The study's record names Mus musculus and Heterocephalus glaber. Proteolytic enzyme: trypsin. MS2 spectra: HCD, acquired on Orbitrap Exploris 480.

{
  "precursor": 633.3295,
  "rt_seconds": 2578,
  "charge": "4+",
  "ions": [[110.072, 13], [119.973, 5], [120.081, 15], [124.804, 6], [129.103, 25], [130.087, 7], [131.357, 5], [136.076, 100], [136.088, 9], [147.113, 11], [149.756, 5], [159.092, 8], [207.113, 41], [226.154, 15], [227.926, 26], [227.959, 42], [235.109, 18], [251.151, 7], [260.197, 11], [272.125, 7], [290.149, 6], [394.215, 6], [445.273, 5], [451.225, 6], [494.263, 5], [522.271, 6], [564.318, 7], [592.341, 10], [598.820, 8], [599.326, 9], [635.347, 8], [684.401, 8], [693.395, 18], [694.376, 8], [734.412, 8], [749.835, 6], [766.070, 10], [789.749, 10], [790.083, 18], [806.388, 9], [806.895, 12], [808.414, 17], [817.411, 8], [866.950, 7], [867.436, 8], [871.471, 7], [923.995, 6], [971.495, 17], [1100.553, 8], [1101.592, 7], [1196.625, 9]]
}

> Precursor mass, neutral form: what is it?
Result 2529.289 Da; calc: (m/z − 1.00728) × 4.

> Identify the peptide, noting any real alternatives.
YAAELHLVHWNPKYN(deam)TFGGALK [98%]

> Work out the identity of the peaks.
m/z 147.113: y1
m/z 260.197: y2
m/z 445.273: y5
m/z 592.341: y6
m/z 693.395: y7
m/z 808.414: y8
m/z 971.495: y9
m/z 1196.625: y11
m/z 598.820: y11²⁺
m/z 817.411: y14²⁺
m/z 866.950: y15²⁺
m/z 766.070: y20³⁺
m/z 789.749: y21³⁺
m/z 235.109: b2
m/z 1100.553: b19²⁺
m/z 129.103: y1-H2O
m/z 130.087: y1-NH3
m/z 207.113: a2
m/z 226.154: internal PK
m/z 251.151: internal LH
m/z 272.125: internal AAE
m/z 110.072: immonium H
m/z 120.081: immonium F
m/z 136.076: immonium Y
m/z 159.092: immonium W
m/z 599.326: y11²⁺ M+1
m/z 790.083: y21³⁺ M+1